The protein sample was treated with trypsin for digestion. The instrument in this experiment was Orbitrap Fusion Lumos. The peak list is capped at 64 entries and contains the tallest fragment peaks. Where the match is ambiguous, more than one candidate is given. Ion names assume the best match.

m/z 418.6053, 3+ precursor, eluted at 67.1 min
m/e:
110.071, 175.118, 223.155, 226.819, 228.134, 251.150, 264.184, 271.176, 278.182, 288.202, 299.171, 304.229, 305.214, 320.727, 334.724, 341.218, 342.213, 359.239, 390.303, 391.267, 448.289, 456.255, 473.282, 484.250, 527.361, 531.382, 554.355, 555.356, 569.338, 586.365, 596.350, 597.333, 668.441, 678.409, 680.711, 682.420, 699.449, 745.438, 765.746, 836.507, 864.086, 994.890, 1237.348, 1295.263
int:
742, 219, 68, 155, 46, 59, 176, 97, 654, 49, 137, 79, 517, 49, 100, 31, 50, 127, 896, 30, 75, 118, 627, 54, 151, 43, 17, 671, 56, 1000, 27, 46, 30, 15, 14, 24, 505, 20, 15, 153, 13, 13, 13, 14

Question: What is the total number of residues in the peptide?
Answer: 8 residues.

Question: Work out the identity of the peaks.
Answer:
  110.071 immonium H
  175.118 y1+
  223.155 HL-CO internal
  228.134 LN internal
  251.150 HL internal
  271.176 y2-NH3+
  278.182 b2++
  288.202 y2+
  299.171 LNA internal
  305.214 whole tag
  334.724 b3++
  341.218 LLN internal
  342.213 y3-NH3+
  359.239 y3+
  390.303 a1+
  391.267 b4++
  448.289 b5++
  456.255 y4-NH3+
  473.282 y4+
  527.361 a2+
  555.356 b2+
  569.338 y5-NH3+
  586.365 y5+
  668.441 b3+
  682.420 y6-NH3+
  699.449 y6+
  836.507 y7+

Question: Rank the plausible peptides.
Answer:
1) [TMTpro]-IHLLNALR (confidence 99%)